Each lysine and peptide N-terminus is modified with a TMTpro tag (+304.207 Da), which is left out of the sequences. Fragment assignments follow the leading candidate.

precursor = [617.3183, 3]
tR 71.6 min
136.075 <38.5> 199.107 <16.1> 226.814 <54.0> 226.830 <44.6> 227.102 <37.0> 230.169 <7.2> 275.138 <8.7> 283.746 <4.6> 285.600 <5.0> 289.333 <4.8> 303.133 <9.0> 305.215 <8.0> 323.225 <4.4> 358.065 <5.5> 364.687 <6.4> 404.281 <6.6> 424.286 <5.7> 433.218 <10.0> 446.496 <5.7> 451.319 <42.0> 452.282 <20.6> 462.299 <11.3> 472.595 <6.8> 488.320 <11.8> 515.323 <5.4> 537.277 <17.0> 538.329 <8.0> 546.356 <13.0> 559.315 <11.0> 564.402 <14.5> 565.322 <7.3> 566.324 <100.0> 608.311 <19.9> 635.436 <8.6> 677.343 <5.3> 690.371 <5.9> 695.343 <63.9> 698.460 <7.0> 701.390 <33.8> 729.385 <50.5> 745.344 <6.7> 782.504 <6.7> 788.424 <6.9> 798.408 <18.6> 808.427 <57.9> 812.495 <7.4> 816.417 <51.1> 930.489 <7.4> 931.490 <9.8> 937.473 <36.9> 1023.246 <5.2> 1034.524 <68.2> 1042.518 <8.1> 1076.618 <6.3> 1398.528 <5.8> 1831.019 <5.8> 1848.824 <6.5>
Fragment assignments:
y4+ 537.277
y5+ 608.311
y6+ 695.343
y7+ 808.427
y8+ 937.473
y9+ 1034.524
b1+ 452.282
b2+ 566.324
b3+ 729.385
b4+ 816.417
b6+ 1042.518
y3-NH3+ 433.218
y6-H2O+ 677.343
b4-H2O+ 798.408
a1+ 424.286
a2+ 538.329
a3+ 701.390
a4+ 788.424
internal-PE-CO 199.107
internal-PE 227.102
imm. Y 136.075
intact tag 305.215
Suggested sequence: FNYSPELSASFQR
Match confidence: 99%
Modified residues: only the fixed ones | Formula: C78[13C]7H125N19[15N]2O25 | Theoretical neutral mass: 1848.9331 Da | Precursor error: -0.0 ppm | Intensity explained: 64% | Residues whose order the peaks leave open: S10-R13

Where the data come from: Peptides were generated by digestion with trypsin. Instrument for these spectra: Orbitrap Fusion Lumos.